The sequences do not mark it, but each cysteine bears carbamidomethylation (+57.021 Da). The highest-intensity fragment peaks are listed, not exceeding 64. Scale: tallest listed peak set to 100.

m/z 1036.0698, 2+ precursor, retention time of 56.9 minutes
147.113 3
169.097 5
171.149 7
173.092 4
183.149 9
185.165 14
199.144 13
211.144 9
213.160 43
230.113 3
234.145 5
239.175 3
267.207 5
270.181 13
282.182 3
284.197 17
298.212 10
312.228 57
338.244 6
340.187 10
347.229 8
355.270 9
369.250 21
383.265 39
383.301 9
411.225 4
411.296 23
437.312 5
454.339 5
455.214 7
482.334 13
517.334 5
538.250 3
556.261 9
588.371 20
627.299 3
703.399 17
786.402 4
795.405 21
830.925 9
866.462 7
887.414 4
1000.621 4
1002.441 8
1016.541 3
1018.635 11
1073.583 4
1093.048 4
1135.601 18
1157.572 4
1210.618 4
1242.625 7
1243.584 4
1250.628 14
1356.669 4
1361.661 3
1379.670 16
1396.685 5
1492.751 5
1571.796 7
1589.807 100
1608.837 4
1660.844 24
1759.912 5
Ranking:
* IVVVAPIEDTPAYN[Deamidated]AGILSK	confident, 99%
Modifications: deamidation on N14 | Monoisotopic mass: 2070.1249 Da | Mass error: +0.1 ppm | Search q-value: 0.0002 | Protein match: Carboxyl-terminal-processing protease (prc, P73458) | Species: Synechocystis sp. | Observed mass: 2070.125 Da | Residues the ladder does not order: I1-V2, T10-A12, G16-I17
Identified fragments:
147.113 3 y1
169.097 5 AP internal
171.149 7 VV-CO internal
173.092 4 unassigned
183.149 9 PI-CO internal
185.165 14 a2
199.144 13 VV internal
211.144 9 PI internal
213.160 43 b2
230.113 3 unassigned
234.145 5 y2
239.175 3 unassigned
267.207 5 unassigned
270.181 13 VVA internal
282.182 3 API internal
284.197 17 GIL internal
298.212 10 VVV internal
312.228 57 b3
338.244 6 unassigned
340.187 10 PIE internal
347.229 8 y3
355.270 9 unassigned
369.250 21 VVVA internal
383.265 39 unassigned
383.301 9 a4
411.225 4 APIE internal
411.296 23 b4
437.312 5 unassigned
454.339 5 a5
455.214 7 PIED internal
482.334 13 b5
517.334 5 y5
538.250 3 unassigned
556.261 9 PIEDT internal
588.371 20 y6
627.299 3 unassigned
703.399 17 y7
786.402 4 y15-H2O²⁺
795.405 21 y15²⁺
830.925 9 y16²⁺
866.462 7 y8
887.414 4 unassigned
1000.621 4 unassigned
1002.441 8 unassigned
1016.541 3 y10-H2O
1018.635 11 unassigned
1073.583 4 unassigned
1093.048 4 unassigned
1135.601 18 y11
1157.572 4 unassigned
1210.618 4 unassigned
1242.625 7 unassigned
1243.584 4 unassigned
1250.628 14 y12
1356.669 4 unassigned
1361.661 3 y13-H2O
1379.670 16 y13
1396.685 5 unassigned
1492.751 5 y14
1571.796 7 y15-H2O
1589.807 100 y15
1608.837 4 unassigned
1660.844 24 y16
1759.912 5 y17

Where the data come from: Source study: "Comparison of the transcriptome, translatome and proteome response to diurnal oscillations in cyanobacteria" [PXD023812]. The sample originates from Synechocystis sp. PCC 6803 substr. GT-I. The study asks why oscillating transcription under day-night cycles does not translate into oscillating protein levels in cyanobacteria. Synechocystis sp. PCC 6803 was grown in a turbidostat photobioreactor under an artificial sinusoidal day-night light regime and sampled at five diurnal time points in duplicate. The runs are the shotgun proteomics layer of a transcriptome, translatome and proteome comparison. Experimental condition: strain: PCC 6803 substrain GT-I; material: cells; medium: BG-11; setting: turbidostat photobioreactor, artificial day-night light regime, 7% CO2. The proteins were cleaved with trypsin. Instrument: Q Exactive HF (fragmentation by HCD).